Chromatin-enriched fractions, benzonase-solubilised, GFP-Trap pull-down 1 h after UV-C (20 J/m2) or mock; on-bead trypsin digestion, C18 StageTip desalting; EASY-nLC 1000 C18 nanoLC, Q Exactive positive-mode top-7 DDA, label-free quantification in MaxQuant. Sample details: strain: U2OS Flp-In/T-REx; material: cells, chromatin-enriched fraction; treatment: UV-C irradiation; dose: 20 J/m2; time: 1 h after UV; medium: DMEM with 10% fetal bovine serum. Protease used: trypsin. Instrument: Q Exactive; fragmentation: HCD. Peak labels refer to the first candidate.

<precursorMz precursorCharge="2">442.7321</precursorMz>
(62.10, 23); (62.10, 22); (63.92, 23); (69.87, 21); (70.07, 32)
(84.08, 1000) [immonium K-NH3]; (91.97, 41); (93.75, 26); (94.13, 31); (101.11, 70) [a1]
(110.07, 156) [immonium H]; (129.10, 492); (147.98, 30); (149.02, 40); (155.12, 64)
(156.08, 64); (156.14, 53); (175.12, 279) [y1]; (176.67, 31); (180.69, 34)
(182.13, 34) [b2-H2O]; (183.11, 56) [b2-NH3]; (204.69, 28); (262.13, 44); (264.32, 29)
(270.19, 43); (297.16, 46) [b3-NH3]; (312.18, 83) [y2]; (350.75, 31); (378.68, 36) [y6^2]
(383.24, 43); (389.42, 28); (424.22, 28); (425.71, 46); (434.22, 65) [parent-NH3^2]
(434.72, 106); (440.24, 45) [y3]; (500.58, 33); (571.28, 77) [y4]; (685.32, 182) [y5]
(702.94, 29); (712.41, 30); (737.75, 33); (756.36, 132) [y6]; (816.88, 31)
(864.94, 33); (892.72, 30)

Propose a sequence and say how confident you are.
KANMQHR
ID confidence: 99%